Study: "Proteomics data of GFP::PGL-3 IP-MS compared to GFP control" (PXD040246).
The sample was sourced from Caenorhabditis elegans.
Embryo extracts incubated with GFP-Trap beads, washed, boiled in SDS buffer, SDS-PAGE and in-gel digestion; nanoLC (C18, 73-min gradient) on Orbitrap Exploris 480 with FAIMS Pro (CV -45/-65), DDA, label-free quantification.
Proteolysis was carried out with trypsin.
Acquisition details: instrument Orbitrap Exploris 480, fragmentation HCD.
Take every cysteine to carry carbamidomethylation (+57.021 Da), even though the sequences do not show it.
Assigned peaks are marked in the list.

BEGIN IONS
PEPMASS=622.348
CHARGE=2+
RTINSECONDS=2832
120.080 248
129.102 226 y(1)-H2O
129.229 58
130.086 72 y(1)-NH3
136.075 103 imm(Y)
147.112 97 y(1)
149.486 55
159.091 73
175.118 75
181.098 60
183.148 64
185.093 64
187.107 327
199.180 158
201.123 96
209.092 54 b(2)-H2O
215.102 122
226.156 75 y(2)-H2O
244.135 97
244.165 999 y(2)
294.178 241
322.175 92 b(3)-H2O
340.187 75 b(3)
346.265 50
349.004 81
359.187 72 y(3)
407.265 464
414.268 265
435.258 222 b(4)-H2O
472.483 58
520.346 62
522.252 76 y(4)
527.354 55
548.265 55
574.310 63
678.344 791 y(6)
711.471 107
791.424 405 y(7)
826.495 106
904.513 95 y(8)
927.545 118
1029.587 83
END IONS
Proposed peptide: EPLLIGVYDPK
Conf.: secure
Mods: none; Calculated monoisotopic mass: 1242.6860 Da; Bond coverage: 7 of 10; Precursor neutral mass: 1242.681 Da